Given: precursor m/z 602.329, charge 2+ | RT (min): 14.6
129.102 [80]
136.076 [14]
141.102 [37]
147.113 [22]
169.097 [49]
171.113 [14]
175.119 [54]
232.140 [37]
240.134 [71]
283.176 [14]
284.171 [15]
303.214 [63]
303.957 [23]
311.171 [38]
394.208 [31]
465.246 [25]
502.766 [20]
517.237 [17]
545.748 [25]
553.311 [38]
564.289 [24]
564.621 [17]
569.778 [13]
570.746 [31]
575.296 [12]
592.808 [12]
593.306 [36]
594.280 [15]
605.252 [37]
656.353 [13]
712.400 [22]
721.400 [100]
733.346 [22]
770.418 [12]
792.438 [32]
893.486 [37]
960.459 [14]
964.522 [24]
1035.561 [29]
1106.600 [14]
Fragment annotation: y1 +K (147.113), y2 +H (284.171), y5 +PTA (553.311), y7 +PA (721.400), y8 +A (792.438), y9 +T (893.486), y10 +A (964.522), y11 +A (1035.561), y12 +A (1106.600), b2 +PA (169.097), b3 +A (240.134), b4 +A (311.171), y1-H2O (129.102), b5-H2O (394.208), b6-H2O (465.246), a2 (141.102), a4 (283.176), int. PAPTAH (575.296)
Peptide candidates:
  PAAATAPAPTAHK, 99%
Calculated mass: 1202.6408 Da
Intensity explained: 55%
Protein: Histone H1.10 (H1-10, Q92522)

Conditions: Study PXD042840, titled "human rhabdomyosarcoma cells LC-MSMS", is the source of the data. Source species: Homo sapiens. Recorded for this sample: strain: RD cell line; EV-A71 strain H; material: cells; medium: DMEM with 2% FBS; treatment: EV-A71 infection + Pien Tze Huang; dose: 20 µg/mL Pien Tze Huang; MOI 0.01; time: 24 h. Proteins were cut into peptides with trypsin. Fragmentation by HCD; spectra measured on Q Exactive HF.